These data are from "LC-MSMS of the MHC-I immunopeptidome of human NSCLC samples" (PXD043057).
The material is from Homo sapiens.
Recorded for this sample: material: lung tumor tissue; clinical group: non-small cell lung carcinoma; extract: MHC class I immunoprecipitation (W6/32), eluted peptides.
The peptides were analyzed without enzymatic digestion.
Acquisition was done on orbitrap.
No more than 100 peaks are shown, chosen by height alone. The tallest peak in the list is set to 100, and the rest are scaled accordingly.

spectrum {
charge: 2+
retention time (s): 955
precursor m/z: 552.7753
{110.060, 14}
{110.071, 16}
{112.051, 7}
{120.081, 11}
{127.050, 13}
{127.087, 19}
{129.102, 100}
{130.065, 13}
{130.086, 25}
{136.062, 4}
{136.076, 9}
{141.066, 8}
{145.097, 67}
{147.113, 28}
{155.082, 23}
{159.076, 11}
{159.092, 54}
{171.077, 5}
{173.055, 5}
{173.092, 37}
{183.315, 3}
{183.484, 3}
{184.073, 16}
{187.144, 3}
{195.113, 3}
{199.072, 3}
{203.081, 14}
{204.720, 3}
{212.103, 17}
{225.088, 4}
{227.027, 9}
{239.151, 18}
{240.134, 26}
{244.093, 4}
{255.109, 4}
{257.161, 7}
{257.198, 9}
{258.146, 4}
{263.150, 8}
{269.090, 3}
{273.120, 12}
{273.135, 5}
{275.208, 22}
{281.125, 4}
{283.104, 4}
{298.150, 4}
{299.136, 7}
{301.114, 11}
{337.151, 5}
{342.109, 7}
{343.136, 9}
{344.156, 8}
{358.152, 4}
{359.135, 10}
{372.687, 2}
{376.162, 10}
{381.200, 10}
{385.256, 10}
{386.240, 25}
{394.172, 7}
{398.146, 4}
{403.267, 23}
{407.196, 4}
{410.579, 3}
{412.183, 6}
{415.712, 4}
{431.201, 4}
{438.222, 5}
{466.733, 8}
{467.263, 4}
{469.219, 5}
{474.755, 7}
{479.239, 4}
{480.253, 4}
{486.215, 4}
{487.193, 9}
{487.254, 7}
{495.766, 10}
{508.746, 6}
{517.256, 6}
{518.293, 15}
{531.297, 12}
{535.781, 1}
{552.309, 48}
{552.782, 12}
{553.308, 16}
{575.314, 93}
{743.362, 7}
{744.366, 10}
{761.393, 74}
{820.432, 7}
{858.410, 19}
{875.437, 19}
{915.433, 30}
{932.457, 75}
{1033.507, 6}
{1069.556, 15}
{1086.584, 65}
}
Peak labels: y1 at 147.113; y2 at 275.208; y3 at 403.267; y4 at 518.293; y5 at 575.314; y6 at 761.393; y6++ at 381.200; y7 at 875.437; y7++ at 438.222; y8 at 932.457; y8++ at 466.733; y9 at 1033.507; y9++ at 517.256; b2 at 173.092; b4 at 344.156; y1-H2O at 129.102; y1-NH3 at 130.086; y2-H2O at 257.198; y3-H2O at 385.256; y3-NH3 at 386.240; y6-NH3 at 744.366; y6-NH3++ at 372.687; y7-NH3 at 858.410; y8-NH3 at 915.433; y9-NH3++ at 508.746; b2-H2O at 155.082; b3-H2O at 212.103; a2 at 145.097; int(TG-H2O) at 141.066; int(TG) at 159.076; int(GD) at 173.055; int(DQ) at 244.093; int(TGN-H2O) at 255.109; int(QK) at 257.161; int(TGN) at 273.120; int(GDQ) at 301.114; int(GNW) at 358.152; int(WGD) at 359.135; int(WGDQ) at 487.193; immonium W at 159.092
Possible identities:
#1 ATGNWGDQKK (99%)
PTMs: none; Error: +0.1 ppm; Share of listed intensity explained: 63%; Backbone bonds with an ion: 9 of 9; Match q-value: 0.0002; From protein: DNA-directed RNA polymerase II subunit RPB2 (POLR2B, P30876); Precursor neutral mass: 1103.536 Da; Order not shown by the fragments: none